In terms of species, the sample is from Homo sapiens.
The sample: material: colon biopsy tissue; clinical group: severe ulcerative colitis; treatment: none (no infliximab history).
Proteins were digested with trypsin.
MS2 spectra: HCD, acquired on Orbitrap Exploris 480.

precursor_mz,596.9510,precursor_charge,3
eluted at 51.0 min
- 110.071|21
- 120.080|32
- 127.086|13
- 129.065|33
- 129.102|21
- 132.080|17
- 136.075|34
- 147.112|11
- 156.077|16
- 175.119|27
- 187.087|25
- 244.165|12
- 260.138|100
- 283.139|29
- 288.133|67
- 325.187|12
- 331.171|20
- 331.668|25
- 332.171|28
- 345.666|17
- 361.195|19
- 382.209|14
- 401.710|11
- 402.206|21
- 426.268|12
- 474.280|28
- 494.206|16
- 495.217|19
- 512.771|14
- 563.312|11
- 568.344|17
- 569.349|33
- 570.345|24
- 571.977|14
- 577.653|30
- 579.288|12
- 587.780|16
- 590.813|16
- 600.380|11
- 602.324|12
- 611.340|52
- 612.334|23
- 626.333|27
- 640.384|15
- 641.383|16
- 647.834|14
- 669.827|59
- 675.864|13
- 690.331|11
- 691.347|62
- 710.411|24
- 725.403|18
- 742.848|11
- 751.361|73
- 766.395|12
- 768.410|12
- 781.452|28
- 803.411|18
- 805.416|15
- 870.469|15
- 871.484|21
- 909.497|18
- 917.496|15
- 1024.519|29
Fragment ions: 175.119 is y1 +R, 361.195 is y2 +W, 474.280 is y3 +L, 611.340 is y4 +H, 710.411 is y5 +V, 781.452 is y6 +A, 909.497 is y7 +Q, 1024.519 is y8 +D, 512.771 is y8++, 669.827 is y11++ +GEQ, 751.361 is y12++ +Y, 288.133 is b2 +TW, 742.848 is y12-NH3++, 260.138 is a2, 110.071 is immonium H, 136.075 is immonium Y
Top candidate: TWYGEQDQAVHLWR (0.99)
Monoisotopic mass: 1787.8380 Da
Precursor mass error: -3.8 ppm
Explained intensity: 40%
Neutral mass: 1787.831 Da
Order not fixed by the main ion series: T1-W2, G4-Q6